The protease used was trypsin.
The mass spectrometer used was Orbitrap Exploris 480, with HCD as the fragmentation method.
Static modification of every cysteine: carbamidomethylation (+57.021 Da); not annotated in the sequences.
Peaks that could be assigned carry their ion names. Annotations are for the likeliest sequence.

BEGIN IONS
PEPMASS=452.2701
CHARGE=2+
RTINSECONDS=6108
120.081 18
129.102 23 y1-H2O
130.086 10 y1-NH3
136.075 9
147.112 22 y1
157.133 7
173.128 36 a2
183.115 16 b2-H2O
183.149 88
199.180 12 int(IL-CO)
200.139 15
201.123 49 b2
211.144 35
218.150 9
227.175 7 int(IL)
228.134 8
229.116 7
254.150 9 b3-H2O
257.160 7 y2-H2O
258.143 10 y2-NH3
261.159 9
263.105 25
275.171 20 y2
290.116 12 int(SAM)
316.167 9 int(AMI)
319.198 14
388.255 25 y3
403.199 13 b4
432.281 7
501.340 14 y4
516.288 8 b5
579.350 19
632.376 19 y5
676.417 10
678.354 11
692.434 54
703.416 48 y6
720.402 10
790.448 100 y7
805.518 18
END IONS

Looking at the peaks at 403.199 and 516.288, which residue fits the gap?
The distance between the peaks is 113.089, which fits the residue mass of leucine or isoleucine (L/I), 113.084.

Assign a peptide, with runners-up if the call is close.
#1 ISAMILQK (very strong, 99%)

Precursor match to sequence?
Compared with the calculated m/z (452.2702), the error amounts to -0.3 ppm.

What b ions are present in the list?
b2, b4 and b5.

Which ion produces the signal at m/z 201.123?
m/z 201.123 = b2; the first 2 residues (IS), charge 1+.